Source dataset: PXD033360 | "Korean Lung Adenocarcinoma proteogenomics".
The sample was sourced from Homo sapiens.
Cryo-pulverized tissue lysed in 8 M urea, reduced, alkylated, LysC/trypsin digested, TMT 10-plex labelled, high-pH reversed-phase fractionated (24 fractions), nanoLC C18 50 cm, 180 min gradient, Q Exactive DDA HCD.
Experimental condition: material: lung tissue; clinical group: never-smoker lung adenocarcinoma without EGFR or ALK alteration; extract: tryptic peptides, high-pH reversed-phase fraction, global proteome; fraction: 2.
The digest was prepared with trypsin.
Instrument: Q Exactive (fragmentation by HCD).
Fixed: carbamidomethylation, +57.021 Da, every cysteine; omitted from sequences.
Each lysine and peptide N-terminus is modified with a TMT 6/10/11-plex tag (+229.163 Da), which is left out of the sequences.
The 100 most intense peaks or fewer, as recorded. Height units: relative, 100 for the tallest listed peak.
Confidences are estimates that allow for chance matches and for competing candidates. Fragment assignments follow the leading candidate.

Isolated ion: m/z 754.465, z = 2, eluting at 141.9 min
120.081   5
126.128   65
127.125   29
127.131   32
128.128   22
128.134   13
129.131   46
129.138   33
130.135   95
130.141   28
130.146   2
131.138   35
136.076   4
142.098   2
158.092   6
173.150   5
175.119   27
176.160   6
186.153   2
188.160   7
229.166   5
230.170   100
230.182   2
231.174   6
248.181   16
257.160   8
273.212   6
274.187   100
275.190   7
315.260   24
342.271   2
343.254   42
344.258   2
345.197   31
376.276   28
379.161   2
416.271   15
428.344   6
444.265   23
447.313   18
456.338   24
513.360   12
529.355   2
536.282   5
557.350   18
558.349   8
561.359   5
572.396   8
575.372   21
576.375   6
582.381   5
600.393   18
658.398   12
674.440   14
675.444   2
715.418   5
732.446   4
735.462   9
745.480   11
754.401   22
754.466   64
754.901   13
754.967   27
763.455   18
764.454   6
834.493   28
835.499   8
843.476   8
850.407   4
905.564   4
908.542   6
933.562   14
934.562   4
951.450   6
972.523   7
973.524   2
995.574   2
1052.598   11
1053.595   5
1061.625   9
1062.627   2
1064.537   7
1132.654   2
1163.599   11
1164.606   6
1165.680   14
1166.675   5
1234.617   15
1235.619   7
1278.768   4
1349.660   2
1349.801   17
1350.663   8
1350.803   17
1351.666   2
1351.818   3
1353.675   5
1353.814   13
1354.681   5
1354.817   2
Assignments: 376.276 (y1 +K); 447.313 (y2 +A); 575.372 (y3 +Q); 674.440 (y4 +V); 745.480 (y5 +A); 908.542 (y6 +Y); 995.574 (y7 +S); 1052.598 (y8 +G); 1165.680 (y9 +L); 343.254 (b1 +L); 456.338 (b2 +L); 513.360 (b3 +G); 600.393 (b4 +S); 763.455 (b5 +Y); 834.493 (b6 +A); 933.562 (b7 +V); 1061.625 (b8 +Q); 1132.654 (b9 +A); 582.381 (b4-H2O); 315.260 (a1); 428.344 (a2); 572.396 (a4); 735.462 (a5); 905.564 (a7); 754.466 (p^2+); 379.161 (GSYA internal); 136.076 (imm Y); 230.170 (intact tag); 126.128 (tag reporter); 127.125 (tag reporter); 127.131 (tag reporter); 128.128 (tag reporter); 128.134 (tag reporter); 129.131 (tag reporter); 129.138 (tag reporter); 130.135 (tag reporter); 130.141 (tag reporter); 130.146 (tag reporter); 131.138 (tag reporter); 231.174 (intact tag isotope); 344.258 (b1 isotope); 576.375 (y3 isotope); 675.444 (y4 isotope); 754.967 (p^2+ isotope); 764.454 (b5 isotope); 835.499 (b6 isotope); 934.562 (b7 isotope); 1053.595 (y8 isotope); 1062.627 (b8 isotope); 1166.675 (y9 isotope)
Ranked matches:
#1 LLGSYAVQAK (99%)
Elemental formula: C64[13C]8H120N14[15N]2O18 | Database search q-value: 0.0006 | Organism: Homo sapiens | Neutral mass: 1506.915 Da | Peptide ends: one end was not made by the enzyme | Residues the ladder does not order: none